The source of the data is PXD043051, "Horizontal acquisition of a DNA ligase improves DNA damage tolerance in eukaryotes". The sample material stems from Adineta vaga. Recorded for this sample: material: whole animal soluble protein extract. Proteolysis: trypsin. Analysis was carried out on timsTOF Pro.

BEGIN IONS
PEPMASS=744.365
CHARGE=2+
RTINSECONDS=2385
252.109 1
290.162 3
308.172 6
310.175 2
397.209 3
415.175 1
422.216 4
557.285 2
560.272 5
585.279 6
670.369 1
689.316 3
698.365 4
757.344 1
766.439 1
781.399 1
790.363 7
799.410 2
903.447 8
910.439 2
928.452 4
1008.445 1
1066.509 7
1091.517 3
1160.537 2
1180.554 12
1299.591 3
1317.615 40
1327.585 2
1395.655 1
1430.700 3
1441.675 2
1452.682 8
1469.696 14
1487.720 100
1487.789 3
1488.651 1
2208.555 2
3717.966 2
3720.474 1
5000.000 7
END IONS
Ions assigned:
  310.175 y2
  397.209 y3
  560.272 y4
  689.316 y5
  790.363 y6
  903.447 y7
  1066.509 y8
  1180.554 y9
  1317.615 y10
  1430.700 y11
  308.172 b3
  422.216 b4
  585.279 b5
  698.365 b6
  799.410 b7
  928.452 b8
  1091.517 b9
  1299.591 y10-H2O
  290.162 b3-H2O
  781.399 b7-H2O
  910.439 b8-H2O
  1160.537 b10-H2O
  557.285 a5
  670.369 a6
  1487.720 precursor
  252.109 HN internal
  415.175 HNY internal
Putative peptide: GLHNYLTEYSYK (prob. 99%)
Mods: none
Monoisotopic mass: 1486.7092 Da
Share of listed intensity explained: 83%
Bonds covered: 10 of 11
Neutral mass: 1486.715 Da